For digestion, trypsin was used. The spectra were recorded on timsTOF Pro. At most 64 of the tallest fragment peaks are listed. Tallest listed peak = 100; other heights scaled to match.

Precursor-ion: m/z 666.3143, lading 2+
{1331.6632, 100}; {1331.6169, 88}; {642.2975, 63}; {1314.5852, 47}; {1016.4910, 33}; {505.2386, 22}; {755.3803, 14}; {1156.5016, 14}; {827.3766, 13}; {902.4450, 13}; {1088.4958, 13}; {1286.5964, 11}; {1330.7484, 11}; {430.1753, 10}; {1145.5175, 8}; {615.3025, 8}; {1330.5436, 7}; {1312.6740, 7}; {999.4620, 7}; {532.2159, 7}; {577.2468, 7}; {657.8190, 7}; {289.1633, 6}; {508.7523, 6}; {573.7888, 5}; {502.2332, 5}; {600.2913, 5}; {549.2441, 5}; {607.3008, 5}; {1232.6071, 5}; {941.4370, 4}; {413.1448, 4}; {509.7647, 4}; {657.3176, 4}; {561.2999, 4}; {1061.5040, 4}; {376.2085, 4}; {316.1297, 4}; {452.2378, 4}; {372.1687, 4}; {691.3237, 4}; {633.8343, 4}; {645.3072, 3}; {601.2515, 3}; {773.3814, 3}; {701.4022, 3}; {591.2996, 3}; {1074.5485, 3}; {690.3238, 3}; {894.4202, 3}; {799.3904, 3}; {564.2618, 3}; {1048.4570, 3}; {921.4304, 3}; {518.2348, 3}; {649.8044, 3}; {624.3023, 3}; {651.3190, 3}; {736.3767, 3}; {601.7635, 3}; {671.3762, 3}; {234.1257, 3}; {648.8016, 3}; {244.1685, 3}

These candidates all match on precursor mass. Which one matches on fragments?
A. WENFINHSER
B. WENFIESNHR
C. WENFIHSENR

C, peptide WENFIHSENR.

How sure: 99%
Ion assignments:
289.1633	y2
505.2386	y4
642.2975	y5
755.3803	y6
902.4450	y7
1016.4910	y8
508.7523	y8²⁺
1145.5175	y9
316.1297	b2
430.1753	b3
577.2468	b4
690.3238	b5
827.3766	b6
999.4620	y8-NH3
564.2618	y9-H2O²⁺
413.1448	b3-NH3
549.2441	a4
799.3904	a6
657.3176	precursor-H2O²⁺
1331.6169	precursor